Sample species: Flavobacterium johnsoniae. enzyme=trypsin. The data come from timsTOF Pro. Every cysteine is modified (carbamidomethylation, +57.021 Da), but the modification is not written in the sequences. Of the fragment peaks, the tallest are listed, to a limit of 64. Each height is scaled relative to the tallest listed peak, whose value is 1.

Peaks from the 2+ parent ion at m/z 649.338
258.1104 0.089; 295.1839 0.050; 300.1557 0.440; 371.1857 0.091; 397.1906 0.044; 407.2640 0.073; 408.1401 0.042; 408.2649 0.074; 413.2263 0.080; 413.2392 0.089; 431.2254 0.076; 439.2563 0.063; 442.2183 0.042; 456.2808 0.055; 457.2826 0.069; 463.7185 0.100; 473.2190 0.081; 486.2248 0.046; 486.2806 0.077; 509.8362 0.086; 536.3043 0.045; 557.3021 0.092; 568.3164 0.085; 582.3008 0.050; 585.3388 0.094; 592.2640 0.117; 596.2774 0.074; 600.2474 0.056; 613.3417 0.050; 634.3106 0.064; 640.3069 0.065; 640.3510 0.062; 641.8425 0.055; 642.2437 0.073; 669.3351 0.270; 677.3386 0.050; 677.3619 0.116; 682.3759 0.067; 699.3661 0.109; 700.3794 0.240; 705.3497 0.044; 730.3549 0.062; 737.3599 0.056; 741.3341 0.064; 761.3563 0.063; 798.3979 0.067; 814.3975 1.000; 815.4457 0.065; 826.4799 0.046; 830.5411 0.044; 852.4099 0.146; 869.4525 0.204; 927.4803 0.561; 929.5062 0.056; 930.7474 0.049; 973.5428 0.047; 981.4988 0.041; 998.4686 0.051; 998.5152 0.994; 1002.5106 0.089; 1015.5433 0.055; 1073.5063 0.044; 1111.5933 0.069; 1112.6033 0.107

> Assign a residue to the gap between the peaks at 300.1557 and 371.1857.
The gap comes to 71.0300. The residue that fits is alanine (A), residue mass 71.0371.

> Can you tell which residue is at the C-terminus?
Lysine, K.

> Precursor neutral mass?
Neutral mass: 1296.661 Da; formula: (m/z − 1.00728) × 2.

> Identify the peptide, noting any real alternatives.
ADIALDYEIFK, probability 0.99

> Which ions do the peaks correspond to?
407.2640  y3
536.3043  y4
699.3661  y5
814.3975  y6
927.4803  y7
998.5152  y8
1111.5933  y9
300.1557  b3
371.1857  b4
981.4988  y8-NH3
408.1401  DYE internal
413.2392  DIAL internal

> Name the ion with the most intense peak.
The ion y6 gives the peak at m/z 814.3975; it corresponds to the last 6 residues (DYEIFK), charge 1+.

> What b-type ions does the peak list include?
b3 and b4.

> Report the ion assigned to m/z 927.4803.
m/z 927.4803 is due to y7, that is, the last 7 residues (LDYEIFK), charge 1+.

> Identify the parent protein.
NTE family protein (SAMN05444388_10988, A0A1M5S1J3), residues 682 to 692.